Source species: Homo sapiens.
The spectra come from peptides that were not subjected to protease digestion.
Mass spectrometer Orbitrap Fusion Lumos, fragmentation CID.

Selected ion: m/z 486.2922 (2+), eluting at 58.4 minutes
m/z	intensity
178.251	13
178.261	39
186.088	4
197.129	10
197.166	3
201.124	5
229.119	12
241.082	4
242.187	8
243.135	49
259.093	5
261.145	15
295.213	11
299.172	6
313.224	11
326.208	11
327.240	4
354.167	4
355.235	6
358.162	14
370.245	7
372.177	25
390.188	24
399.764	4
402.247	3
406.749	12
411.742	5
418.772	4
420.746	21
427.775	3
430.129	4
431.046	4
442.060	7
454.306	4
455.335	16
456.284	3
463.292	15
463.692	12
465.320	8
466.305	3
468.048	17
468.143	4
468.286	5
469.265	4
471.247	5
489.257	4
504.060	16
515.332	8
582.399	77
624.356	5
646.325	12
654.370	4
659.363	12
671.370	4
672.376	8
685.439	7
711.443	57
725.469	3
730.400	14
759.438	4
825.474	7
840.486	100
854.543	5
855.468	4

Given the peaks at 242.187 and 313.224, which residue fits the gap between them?
The interval measures 71.037 and matches alanine (A), residue mass 71.037.

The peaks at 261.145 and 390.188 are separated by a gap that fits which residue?
The observed gap, 129.043, agrees with the residue mass of glutamate (E), 129.043.

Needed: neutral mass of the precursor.
Multiplying (m/z − 1.00728) by 2 gives a neutral mass of 970.570 Da.

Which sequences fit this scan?
KLAGLVEEL [0.99]

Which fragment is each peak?
internal VE-CO (201.124) | internal VE (229.119) | internal EE-H2O (241.082) | b2 (242.187) | y2-H2O (243.135) | internal EE (259.093) | y2 (261.145) | b3-H2O (295.213) | b3 (313.224) | internal LAGL (355.235) | internal VEE (358.162) | b4 (370.245) | y3-H2O (372.177) | y3 (390.188) | b8-H2O++ (411.742) | b8++ (420.746) | b5-H2O (465.320) | b5-NH3 (466.305) | y4-H2O (471.247) | y4 (489.257) | b6 (582.399) | y6 (659.363) | b7 (711.443) | y7 (730.400) | y8-H2O (825.474) | b8 (840.486)

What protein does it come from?
Anaphase-promoting complex subunit 16 (ANAPC16, Q96DE5), residues 81 to 89.